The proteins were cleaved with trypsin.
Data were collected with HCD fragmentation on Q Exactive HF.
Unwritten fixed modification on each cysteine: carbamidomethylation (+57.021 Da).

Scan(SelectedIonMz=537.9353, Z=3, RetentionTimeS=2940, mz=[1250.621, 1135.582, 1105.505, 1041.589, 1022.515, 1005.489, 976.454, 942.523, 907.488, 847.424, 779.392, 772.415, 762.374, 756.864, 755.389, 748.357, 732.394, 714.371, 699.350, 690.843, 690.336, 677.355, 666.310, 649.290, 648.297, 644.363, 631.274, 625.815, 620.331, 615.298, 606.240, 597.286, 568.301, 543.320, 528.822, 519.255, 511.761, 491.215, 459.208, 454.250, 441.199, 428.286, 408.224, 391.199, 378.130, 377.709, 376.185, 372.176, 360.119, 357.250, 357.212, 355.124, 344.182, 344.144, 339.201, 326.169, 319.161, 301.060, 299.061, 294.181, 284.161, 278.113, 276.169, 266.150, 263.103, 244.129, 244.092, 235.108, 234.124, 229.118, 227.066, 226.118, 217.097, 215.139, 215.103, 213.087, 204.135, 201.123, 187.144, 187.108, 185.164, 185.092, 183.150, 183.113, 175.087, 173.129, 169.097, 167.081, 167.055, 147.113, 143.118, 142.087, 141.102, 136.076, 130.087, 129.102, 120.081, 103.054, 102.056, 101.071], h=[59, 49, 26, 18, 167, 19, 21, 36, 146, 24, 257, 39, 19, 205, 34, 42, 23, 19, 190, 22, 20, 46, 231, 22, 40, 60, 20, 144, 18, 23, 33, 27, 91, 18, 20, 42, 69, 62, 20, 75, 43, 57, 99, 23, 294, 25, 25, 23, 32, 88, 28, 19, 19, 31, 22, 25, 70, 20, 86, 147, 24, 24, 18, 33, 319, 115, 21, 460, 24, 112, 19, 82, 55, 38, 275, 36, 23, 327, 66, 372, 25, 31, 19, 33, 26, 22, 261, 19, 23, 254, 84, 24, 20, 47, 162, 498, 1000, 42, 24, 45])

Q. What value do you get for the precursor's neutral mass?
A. By the relation M = (m/z − 1.00728) × 3, M is 1610.784 Da.

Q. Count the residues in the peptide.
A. Length: 13 residues.

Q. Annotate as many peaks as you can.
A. {"147.11": "y1+", "294.18": "y2+", "408.22": "y3+", "666.31": "y5+", "779.39": "y6+", "907.49": "y7+", "454.25": "y7++", "1022.52": "y8+", "511.76": "y8++", "568.30": "y9++", "1250.62": "y10+", "625.82": "y10++", "699.35": "y11++", "756.86": "y12++", "215.10": "b2+", "129.10": "y1-H2O+", "130.09": "y1-NH3+", "276.17": "y2-H2O+", "391.20": "y3-NH3+", "519.26": "y4-H2O+", "648.30": "y5-H2O+", "1005.49": "y8-NH3+", "690.84": "y11-NH3++", "748.36": "y12-NH3++", "187.11": "a2+", "201.12": "internal DL-CO", "229.12": "internal DL", "235.11": "internal DF-CO", "244.09": "internal EN", "244.13": "internal DK", "263.10": "internal DF", "344.14": "internal DLD", "357.21": "internal LDK", "372.18": "internal IEE", "376.19": "internal FDL", "378.13": "internal DFD", "491.22": "internal DFDL", "102.06": "immonium E", "120.08": "immonium F"}

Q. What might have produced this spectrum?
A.
* VDFDLDKIEENFK (confident)

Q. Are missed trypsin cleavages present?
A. Number missed: 1, directly after K7.

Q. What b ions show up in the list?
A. b2.